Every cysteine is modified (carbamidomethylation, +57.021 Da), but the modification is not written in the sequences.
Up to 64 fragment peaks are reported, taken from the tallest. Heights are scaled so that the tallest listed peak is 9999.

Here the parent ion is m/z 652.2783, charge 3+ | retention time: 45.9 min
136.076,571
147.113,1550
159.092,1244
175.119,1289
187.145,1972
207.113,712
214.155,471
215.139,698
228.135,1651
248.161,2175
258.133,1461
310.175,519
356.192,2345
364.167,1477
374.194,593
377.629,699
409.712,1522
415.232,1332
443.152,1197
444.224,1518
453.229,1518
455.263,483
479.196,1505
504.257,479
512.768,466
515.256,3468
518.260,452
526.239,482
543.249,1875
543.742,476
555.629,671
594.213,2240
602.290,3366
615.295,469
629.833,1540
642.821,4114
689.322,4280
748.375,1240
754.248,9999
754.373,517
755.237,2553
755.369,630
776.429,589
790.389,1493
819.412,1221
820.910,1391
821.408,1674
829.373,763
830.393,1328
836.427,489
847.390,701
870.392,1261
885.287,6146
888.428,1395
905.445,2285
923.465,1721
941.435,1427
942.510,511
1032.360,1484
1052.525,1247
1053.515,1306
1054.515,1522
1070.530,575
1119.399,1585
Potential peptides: {"QIVHTGEASFMCDDCGK": "99%"}
Mods: only the fixed ones | Molecular formula: C79H123N23O29S3 | Calculated monoisotopic mass: 1953.8019 Da | Error: +5.7 ppm | Protein: Zinc finger protein 16 (ZNF16, P17020) | Protein's organism: Homo sapiens | Residues the ladder does not order: Q1-A8, C15-G16
Labelled peaks: 147.113 -> y(1); 364.167 -> y(3); 479.196 -> y(4); 594.213 -> y(5); 754.248 -> y(6); 377.629 -> y(6)^2; 885.287 -> y(7); 443.152 -> y(7)^2; 1032.360 -> y(8); 1119.399 -> y(9); 836.427 -> b(8); 923.465 -> b(9); 1070.530 -> b(10); 748.375 -> b(7)-NH3; 374.194 -> b(7)-H2O^2; 819.412 -> b(8)-NH3; 409.712 -> b(8)-H2O^2; 905.445 -> b(9)-H2O; 453.229 -> b(9)-H2O^2; 1052.525 -> b(10)-H2O; 1053.515 -> b(10)-NH3; 214.155 -> a(2); 1054.515 -> b(10)-NH3 13C

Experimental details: Sample species: Homo sapiens. Recorded for this sample: strain: U2OS; extract: His10-SUMO-2 conjugate purification (denaturing). The sample was digested using trypsin. Fragmentation by HCD.